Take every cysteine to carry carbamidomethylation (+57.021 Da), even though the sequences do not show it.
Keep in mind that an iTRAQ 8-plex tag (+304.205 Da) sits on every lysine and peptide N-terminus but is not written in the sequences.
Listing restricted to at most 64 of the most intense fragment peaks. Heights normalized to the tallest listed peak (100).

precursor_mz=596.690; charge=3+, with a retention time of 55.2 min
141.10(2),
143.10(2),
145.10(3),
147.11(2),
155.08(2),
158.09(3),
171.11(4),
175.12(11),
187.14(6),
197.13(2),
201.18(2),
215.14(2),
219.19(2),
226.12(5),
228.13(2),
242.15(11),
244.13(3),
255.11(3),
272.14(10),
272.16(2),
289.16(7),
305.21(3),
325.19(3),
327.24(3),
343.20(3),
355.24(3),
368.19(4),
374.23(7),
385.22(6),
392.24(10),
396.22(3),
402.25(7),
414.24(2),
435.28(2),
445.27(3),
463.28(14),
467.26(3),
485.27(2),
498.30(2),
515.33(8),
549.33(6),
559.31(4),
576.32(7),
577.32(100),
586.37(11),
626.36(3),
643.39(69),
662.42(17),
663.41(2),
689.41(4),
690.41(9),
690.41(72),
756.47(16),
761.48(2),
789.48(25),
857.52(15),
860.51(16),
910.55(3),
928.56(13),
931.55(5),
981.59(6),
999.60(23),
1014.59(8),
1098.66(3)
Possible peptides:
* SANLVAATLGAILNR: 99%
Modified residues: only the fixed ones; Theoretical neutral mass: 1787.0572 Da; Explained intensity: 91%; Cleavages seen: 14 of 14; Protein match: hexokinase (HK1, A0ABI7Y7U3); Position in protein: 521-535; Precursor neutral mass: 1787.048 Da; Residues the ladder does not order: none
Fragment assignments: y1-NH3 (158.09), VA internal (171.11), y1 (175.12), TL-CO internal (187.14), TL-H2O internal (197.13), TL internal (215.14), AAT-H2O internal (226.12), NL internal (228.13), VAA internal (242.15), AAT internal (244.13), y2-NH3 (272.14), TLG internal (272.16), y2 (289.16), whole tag (305.21), VAAT internal (343.20), LVAA internal (355.24), y3-NH3 (385.22), b1 (392.24), y3 (402.25), a2 (435.28), b2-H2O (445.27), b2 (463.28), y4-NH3 (498.30), y4 (515.33), a3 (549.33), b3-H2O (559.31), b3 (577.32), y5 (586.37), y6-NH3 (626.36), y6 (643.39), a4 (662.42), y14-NH3 2+ (690.41), b4 (690.41), y7 (756.47), a5 (761.48), b5 (789.48), y8 (857.52), b6 (860.51), y9-H2O (910.55), y9 (928.56), b7 (931.55), y10-H2O (981.59), y10 (999.60), b8-H2O (1014.59), y11 (1098.66)

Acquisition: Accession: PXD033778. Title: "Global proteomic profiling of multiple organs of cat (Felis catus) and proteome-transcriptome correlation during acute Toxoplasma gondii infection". The sample was taken from Felis catus. Sample details: time: 7 days post-infection. Proteins were proteolysed with trypsin. Spectra were acquired on TripleTOF 5600.